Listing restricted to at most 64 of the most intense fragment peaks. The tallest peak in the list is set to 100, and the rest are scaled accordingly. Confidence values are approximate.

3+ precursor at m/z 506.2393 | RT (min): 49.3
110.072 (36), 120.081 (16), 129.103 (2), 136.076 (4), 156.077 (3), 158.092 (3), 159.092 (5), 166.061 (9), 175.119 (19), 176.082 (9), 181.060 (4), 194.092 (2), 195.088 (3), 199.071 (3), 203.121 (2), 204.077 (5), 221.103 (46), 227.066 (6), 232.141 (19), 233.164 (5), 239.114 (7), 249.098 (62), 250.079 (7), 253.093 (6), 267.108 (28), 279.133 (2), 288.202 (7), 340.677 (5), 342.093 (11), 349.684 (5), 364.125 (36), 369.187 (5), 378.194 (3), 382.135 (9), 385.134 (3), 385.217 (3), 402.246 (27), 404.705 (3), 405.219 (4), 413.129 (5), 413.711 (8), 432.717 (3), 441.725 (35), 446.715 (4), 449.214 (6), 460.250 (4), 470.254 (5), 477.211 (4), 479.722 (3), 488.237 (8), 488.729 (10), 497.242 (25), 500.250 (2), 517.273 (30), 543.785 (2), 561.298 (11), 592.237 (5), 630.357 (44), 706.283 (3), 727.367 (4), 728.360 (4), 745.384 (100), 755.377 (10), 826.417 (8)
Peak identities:
ion	m/z
y1 +R	175.119
y2 +G	232.141
y4 +ID	460.250
y5 +T	561.298
y6(2+) +H	349.684
y7 +G	755.377
y7(2+)	378.194
y8 +A	826.417
y8(2+)	413.711
y9(2+) +L	470.254
y10(2+) +F	543.785
y1-NH3	158.092
y6-H2O(2+)	340.677
y7-H2O(2+)	369.187
y8-H2O(2+)	404.705
b2-H2O	227.066
b3-H2O	342.093
b4-H2O	413.129
imm(H)	110.072
imm(F)	120.081
Best match: EDDAFLAGHTIDGR
Conf.: very high
Could also be: -
PTMs: none | Theoretical neutral mass: 1515.6954 Da | Error: +0.5 ppm | Residues whose order the peaks leave open: E1-A4, I11-D12

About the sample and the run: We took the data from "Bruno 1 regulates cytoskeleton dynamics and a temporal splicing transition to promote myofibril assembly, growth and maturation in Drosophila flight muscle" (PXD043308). Taxon: Drosophila melanogaster. Recorded for this sample: material: flight muscle. The digestion used trypsin. For these measurements the instrument was Q Exactive HF and fragmentation was done by HCD.